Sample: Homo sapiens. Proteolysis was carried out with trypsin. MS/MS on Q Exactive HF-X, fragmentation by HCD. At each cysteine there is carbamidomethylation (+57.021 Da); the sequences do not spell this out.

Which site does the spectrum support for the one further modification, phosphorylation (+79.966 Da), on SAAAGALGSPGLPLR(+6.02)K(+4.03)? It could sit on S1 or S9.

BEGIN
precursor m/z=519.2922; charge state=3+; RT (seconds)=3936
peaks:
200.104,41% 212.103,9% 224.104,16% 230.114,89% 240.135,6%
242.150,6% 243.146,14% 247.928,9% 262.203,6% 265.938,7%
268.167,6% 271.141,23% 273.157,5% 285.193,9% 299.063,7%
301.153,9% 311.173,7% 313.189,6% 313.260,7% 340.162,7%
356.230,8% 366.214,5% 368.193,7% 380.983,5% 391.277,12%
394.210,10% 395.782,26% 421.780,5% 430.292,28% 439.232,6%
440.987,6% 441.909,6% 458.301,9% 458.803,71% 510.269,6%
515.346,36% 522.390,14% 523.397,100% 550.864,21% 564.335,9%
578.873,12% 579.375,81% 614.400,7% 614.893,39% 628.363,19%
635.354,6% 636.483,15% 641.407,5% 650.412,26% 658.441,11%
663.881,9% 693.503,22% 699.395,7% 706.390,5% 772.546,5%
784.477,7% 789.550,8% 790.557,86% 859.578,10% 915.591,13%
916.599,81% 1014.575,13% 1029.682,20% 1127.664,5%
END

There is a fit between b3+ at 230.114, y12++ at 628.363 and y9+ at 1014.575 and S9, and none between b3+ at 230.114, y12++ at 628.363 and y9+ at 1014.575 and S1. Modified at S9: SAAAGALGS(+79.97)PGLPLR(+6.02)K(+4.03).

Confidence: firm, 99%
Fragment assignments: {"313.260": "y2+", "523.397": "y4+", "262.203": "y4++", "636.483": "y5+", "693.503": "y6+", "790.557": "y7+", "395.782": "y7++", "1014.575": "y9+", "1127.664": "y10+", "564.335": "y10++", "628.363": "y12++", "663.881": "y13++", "699.395": "y14++", "230.114": "b3+", "301.153": "b4+", "859.578": "y8-H3PO4+", "430.292": "y8-H3PO4++", "916.599": "y9-H3PO4+", "458.803": "y9-H3PO4++", "1029.682": "y10-H3PO4+", "515.346": "y10-H3PO4++", "550.864": "y11-H3PO4++", "579.375": "y12-H3PO4++", "614.893": "y13-H3PO4++", "650.412": "y14-H3PO4++", "212.103": "b3-H2O+", "340.162": "b5-H2O+", "273.157": "a4+", "200.104": "AAG internal", "242.150": "GAL internal", "268.167": "PGL internal", "271.141": "AAAG internal", "313.189": "AGAL internal"}